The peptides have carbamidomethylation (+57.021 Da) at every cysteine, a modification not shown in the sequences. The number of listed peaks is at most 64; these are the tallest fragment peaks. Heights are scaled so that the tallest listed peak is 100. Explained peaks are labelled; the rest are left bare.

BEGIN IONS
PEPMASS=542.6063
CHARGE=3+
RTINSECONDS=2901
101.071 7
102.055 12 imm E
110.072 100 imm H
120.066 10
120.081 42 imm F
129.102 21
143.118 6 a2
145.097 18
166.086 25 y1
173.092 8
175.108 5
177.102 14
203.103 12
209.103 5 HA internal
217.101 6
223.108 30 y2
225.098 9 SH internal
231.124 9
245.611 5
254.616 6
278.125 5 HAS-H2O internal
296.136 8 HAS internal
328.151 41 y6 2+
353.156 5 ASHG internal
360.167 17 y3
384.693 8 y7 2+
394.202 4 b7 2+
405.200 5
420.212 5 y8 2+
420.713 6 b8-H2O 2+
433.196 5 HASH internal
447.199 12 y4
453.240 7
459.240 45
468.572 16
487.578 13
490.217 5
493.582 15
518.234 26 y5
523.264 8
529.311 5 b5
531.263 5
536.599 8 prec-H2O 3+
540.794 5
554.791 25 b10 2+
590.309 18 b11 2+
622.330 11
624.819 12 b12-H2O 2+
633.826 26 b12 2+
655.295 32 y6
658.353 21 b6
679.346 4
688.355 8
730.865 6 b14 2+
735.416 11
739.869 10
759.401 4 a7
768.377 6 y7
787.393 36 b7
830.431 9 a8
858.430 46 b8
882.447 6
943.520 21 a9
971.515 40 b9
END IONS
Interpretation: GLRTTEEALHASHGF, very strong
Elemental formula: C70H108N22O23 | Calculated mass: 1624.7958 Da | Precursor mass error: +0.8 ppm | Share of listed intensity explained: 70% | Cleavages seen: 10 of 14 | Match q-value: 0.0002 | Protein match: NADH dehydrogenase [ubiquinone] 1 alpha subcomplex subunit 13 (NDUFA13, Q9P0J0) | Residues: 126-140 | Order not fixed by the main ion series: G1-T5
Likely interfering peptide: TTM[Oxidation]LVSRNF (2+, m/z 542.78): b2 203.10, y4 523.26, y5 622.33, y6 735.42, y7 882.45

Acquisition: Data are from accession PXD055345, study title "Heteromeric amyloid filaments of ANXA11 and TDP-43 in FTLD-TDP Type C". The specimen is from Homo sapiens. Proteins were proteolysed with chymotrypsin. For these measurements the instrument was Q Exactive Plus and fragmentation was done by HCD.